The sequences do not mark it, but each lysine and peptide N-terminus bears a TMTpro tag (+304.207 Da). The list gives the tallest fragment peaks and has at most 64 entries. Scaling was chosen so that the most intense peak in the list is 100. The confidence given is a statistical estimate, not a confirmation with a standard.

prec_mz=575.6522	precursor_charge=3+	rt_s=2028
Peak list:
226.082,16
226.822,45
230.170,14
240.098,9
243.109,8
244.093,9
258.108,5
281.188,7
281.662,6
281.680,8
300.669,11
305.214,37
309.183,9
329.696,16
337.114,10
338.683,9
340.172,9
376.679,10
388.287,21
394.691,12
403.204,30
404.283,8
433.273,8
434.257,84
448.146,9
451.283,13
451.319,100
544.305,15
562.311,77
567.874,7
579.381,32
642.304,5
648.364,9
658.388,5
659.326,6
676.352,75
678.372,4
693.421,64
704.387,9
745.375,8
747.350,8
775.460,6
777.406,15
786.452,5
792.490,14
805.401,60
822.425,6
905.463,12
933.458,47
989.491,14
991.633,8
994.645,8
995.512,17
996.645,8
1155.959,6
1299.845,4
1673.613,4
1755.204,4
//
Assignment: EQNEQVNQK [99%]
Molecular formula: C60[13C]14H123N17[15N]4O25
Theoretical neutral mass: 1723.9350 Da
Matched intensity: 65%
Cleavages seen: 8 of 8
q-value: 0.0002
Protein match: Uncharacterized protein (Bd1473, Q6MMZ6)
Position in protein: 163-171
Measured neutral mass: 1723.935 Da
Peaks accounted for:
451.319,y1 +K
579.381,y2 +Q
693.421,y3 +N
792.490,y4 +V
434.257,b1 +E
562.311,b2 +Q
676.352,b3 +N
805.401,b4 +E
933.458,b5 +Q
281.680,y2-NH3^2
775.460,y4-NH3
544.305,b2-H2O
659.326,b3-NH3
648.364,a3
777.406,a4
905.463,a5
226.082,int. NE-H2O
240.098,int. EQ-H2O
243.109,int. QN
244.093,int. NE
258.108,int. EQ
305.214,cleaved tag

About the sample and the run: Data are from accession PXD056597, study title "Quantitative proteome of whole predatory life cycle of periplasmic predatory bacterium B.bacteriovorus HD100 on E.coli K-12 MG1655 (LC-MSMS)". The sample is from Bdellovibrio bacteriovorus HD100. Experimental condition: strain: HD100 and K-12 MG1655; material: cell pellet; genotype: wild type; medium: Ca/HEPES buffer. The proteins had been digested by trypsin. Tandem mass spectra were obtained on Orbitrap Fusion Lumos.